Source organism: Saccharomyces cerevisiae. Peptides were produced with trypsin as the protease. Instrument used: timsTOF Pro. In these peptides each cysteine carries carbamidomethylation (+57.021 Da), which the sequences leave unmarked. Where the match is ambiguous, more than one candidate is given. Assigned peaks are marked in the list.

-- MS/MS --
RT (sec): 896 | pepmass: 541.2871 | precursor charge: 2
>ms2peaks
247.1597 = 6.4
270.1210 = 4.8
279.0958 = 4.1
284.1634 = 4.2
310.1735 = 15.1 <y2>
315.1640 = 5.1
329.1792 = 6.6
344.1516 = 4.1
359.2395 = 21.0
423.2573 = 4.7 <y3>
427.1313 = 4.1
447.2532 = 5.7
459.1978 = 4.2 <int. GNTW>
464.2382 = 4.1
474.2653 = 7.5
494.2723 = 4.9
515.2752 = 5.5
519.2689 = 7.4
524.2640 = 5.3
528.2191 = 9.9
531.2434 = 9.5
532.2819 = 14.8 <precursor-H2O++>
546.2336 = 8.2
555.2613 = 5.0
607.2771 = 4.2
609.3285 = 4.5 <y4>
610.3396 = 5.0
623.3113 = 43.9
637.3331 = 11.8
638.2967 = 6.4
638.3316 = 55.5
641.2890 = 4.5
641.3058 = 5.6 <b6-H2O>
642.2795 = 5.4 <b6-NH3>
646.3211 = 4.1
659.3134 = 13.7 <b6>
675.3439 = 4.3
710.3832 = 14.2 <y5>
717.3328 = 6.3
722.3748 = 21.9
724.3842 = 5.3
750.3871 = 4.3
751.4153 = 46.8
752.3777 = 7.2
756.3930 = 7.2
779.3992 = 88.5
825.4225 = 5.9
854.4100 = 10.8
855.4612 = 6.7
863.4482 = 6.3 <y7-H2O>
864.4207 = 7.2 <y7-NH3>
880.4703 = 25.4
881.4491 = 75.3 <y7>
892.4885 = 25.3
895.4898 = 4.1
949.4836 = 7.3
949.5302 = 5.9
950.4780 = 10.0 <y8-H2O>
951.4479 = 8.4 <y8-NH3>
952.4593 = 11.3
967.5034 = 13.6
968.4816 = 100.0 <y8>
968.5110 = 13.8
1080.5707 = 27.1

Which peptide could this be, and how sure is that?
ISGNTWLYK [confident]

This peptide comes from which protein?
Serine/threonine protein kinase KIN1 (KIN1, P13185), residues 1044 to 1052.